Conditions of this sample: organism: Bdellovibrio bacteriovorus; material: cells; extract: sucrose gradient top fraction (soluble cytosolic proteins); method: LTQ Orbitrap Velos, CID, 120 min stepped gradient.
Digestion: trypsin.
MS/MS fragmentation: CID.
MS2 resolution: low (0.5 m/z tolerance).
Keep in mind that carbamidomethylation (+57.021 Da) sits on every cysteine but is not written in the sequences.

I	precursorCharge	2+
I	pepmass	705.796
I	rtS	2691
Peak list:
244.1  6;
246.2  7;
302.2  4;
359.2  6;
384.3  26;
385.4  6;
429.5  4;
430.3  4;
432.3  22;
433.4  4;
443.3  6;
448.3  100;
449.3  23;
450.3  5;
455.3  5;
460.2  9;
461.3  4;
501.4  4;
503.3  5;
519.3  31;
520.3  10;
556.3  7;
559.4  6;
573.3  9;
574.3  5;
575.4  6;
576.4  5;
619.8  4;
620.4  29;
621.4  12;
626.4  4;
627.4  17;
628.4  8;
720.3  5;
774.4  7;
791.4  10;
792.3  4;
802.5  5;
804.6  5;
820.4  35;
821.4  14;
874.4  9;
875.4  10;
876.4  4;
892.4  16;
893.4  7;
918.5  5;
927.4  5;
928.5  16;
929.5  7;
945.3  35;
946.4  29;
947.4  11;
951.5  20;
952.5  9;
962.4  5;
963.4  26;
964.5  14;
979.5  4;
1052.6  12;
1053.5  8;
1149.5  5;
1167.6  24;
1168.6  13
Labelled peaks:
y4 448.3
y5 519.3
y6 620.4
y8 820.4
y9 951.5
y10 1052.6
y11 1167.6
b2 244.1
b3 359.2
b4 460.2
b6 720.3
b7 791.4
b8 892.4
b9 963.4
y5-H2O 501.4
y8-H2O 802.5
y11-H2O 1149.5
b4-NH3 443.3
b5-H2O 573.3
b7-NH3 774.4
b8-H2O 874.4
b8-NH3 875.4
b9-H2O 945.3
a4 432.3
y4+i 449.3
b4+i 461.3
y5+i 520.3
y6+i 621.4
b7+i 792.3
y8+i 821.4
b8-NH3+i 876.4
b8+i 893.4
y9+i 952.5
b9+i 964.5
y10+i 1053.5
y11+i 1168.6
Suggested sequence: NEDTMEATAPGM(+15.99)K
Certainty: secure, 99%
Calculated mass: 1409.5803 Da
Matched intensity: 72%
Bond coverage: 8 of 12
Protein's organism: Bdellovibrio bacteriovorus
Precursor neutral mass: 1409.577 Da